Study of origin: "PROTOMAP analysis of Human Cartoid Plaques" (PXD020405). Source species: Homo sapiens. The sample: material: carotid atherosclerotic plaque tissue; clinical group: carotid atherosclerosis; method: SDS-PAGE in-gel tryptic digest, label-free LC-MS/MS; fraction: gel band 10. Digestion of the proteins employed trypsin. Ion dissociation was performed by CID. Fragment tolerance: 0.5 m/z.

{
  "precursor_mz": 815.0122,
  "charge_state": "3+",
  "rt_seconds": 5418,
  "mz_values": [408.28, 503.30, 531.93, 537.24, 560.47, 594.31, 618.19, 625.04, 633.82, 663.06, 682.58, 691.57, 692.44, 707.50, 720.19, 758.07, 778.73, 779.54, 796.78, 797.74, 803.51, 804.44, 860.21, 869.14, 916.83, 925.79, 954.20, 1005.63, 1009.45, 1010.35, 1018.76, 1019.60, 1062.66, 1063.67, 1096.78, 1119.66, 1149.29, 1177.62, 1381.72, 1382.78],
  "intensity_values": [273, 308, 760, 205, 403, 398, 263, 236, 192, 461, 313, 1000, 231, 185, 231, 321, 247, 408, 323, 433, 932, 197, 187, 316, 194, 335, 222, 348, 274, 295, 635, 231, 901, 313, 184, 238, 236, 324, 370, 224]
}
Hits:
* ATFGC(+57.02)HDGYSLDGPEEIE(+57.02)C(+57.02)TK, likely, 80%
Annotation: 408.28 y3, 531.93 y8++, 537.24 b5, 560.47 y9++, 594.31 y4, 618.19 y10++, 663.06 b12++, 682.58 b13-H2O++, 691.57 b13++, 707.50 y5, 758.07 y19+++, 860.21 b16-H2O++, 869.14 b16++, 925.79 b17++, 954.20 y16++, 1009.45 b9, 1018.76 b18++, 1062.66 y18++ or y8, 1119.66 y9, 1149.29 b20++, 1381.72 b13, 1382.78 b13 isotope